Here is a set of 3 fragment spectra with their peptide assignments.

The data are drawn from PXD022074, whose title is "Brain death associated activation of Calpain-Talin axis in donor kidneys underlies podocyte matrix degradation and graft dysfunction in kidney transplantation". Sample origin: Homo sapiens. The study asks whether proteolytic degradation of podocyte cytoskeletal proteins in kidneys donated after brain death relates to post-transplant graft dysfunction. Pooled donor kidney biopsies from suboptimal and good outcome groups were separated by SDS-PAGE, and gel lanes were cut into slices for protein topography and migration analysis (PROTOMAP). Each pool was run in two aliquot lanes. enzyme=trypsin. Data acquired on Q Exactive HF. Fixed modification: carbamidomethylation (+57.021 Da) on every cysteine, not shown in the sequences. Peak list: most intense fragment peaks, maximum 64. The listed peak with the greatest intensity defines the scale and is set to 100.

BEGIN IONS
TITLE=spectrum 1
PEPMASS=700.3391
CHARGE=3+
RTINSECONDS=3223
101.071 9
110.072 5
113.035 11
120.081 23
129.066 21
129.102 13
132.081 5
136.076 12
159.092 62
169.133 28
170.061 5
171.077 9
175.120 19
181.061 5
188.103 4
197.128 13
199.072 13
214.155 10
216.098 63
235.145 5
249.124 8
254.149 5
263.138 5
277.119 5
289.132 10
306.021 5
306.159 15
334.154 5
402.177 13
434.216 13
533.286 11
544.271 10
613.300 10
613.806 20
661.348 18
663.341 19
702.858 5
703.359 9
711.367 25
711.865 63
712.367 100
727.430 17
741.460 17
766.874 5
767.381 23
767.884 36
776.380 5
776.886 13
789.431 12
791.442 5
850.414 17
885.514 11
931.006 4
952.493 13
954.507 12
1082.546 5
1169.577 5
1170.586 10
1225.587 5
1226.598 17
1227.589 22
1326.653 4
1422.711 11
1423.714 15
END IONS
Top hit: TNWFEPVGSEYKQVMQR, near certain, 98%
Mods: none
Formula: C94H139N25O28S
Bonds covered: 10 of 16
Ions assigned:
ion	m/z
y1	175.120
y3	434.216
y4	533.286
y5	661.348
y6	789.431
y7	952.493
y10	1225.587
y10²⁺	613.300
y12²⁺	711.367
b2	216.098
b3	402.177
y12-NH3²⁺	702.858
y13-H2O²⁺	766.874
y13-NH3²⁺	767.381
b2-NH3	199.072
a2	188.103
int(PVG)	254.149
imm Q	101.071
imm F	120.081
imm Y	136.076
imm W	159.092
y12-NH3²⁺+i	703.359
y13-NH3²⁺+i	767.884

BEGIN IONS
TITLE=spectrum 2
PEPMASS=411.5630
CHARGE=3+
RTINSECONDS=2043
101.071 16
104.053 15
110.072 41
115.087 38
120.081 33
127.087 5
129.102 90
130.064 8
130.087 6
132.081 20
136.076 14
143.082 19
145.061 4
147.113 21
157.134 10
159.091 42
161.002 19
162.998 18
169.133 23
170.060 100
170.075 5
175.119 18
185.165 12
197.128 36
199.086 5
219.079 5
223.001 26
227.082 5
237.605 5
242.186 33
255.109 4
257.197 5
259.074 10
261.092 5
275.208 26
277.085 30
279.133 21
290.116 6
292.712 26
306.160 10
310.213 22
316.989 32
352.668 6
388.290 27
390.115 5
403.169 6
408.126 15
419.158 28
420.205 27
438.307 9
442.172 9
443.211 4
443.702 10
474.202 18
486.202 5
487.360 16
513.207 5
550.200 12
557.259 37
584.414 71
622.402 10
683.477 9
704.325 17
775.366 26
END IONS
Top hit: AAM(+15.99)EMVPVLKK, very likely, 90%; alternatively AAMEM(+15.99)VPVLKK, long shot, 5%
The peaks do not settle the modification site.
Mods: oxidation on M3
Formula: C54H97N13O15S2
Bonds covered: 9 of 10
Ions assigned, assuming the first:
ion	m/z
y1	147.113
y2	275.208
y3	388.290
y4	487.360
y5	584.414
y5²⁺	292.712
y6	683.477
b2	143.082
b3	290.116
b4	419.158
b5	550.200
y1-H2O	129.102
y1-NH3	130.087
y2-H2O	257.197
b5-CH4SO	486.202
a2	115.087
int(PVL)	310.213
int(M(+15.99)EM-H2O)	390.115
int(M(+15.99)EM)	408.126
int(PVLK)	438.307
imm M	104.053
Likely co-fragmented peptide: WGSQAFHNMR (3+, m/z 411.86): y1 175.119, y2 306.160, y3 420.205, y4 557.259, y5 704.325, y6 775.366

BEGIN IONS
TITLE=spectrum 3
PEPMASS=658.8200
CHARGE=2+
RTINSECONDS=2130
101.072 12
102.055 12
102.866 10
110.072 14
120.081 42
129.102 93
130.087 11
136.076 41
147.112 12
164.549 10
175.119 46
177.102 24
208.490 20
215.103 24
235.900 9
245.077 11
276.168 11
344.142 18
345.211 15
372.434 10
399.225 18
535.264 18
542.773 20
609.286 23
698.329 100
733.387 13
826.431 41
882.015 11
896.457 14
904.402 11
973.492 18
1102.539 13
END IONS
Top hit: VDEFKYQMTR, near certain, 99%
Mods: none
Formula: C58H89N15O18S
Bonds covered: 8 of 9
Ions assigned:
ion	m/z
y1	175.119
y2	276.168
y4	535.264
y5	698.329
y6	826.431
y7	973.492
y8	1102.539
y9²⁺	609.286
b2	215.103
b3	344.142
y8-H2O²⁺	542.773
int(DE)	245.077
imm Q	101.072
imm E	102.055
imm F	120.081
imm Y	136.076